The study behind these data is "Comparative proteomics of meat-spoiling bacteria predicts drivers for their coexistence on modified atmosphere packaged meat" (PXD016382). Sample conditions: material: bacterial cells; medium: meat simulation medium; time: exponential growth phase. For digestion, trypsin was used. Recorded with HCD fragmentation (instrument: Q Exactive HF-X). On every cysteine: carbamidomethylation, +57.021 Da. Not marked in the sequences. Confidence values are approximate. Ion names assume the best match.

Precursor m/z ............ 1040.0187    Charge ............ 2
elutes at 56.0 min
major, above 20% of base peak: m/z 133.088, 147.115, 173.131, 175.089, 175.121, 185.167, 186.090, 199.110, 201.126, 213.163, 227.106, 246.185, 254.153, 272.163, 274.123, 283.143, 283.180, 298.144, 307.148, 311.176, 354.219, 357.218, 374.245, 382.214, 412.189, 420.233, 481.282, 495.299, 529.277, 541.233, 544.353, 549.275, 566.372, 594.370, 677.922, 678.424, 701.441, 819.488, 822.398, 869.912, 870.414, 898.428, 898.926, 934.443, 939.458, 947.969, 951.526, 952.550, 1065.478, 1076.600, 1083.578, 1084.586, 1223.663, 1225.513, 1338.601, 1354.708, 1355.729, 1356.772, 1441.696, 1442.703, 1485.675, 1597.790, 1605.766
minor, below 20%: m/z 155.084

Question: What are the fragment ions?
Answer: y1 +K (147.115); y2 +C (307.148); y3 +L (420.233); y4 +E (549.275); y6 +CI (822.398); y8 +NE (1065.478); y9 +C (1225.513); y10 +I (1338.601); y11 +F (1485.675); y14²⁺ +PGV (869.912); y15²⁺ +G (898.428); b2 +IV (213.163); b6 (495.299); b7 +V (594.370); a2 (185.167); a7 (566.372); PGV internal (254.153); GPGV internal (311.176); y14²⁺ isotope (870.414); y15²⁺ isotope (898.926)

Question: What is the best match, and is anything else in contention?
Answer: IVAGPGVFICNECIELCK
Confidence: 0.99
Probably mixed in: ANPEANEMFQEFQGIQVK (2+, m/z 1040.51): b2 (186.090); y2 (246.185); b3 (283.143); y3 (374.245); b4 (412.189); y5 (544.353); y7 (819.488); y10 (1223.663); y11 (1354.708); y13 (1597.790)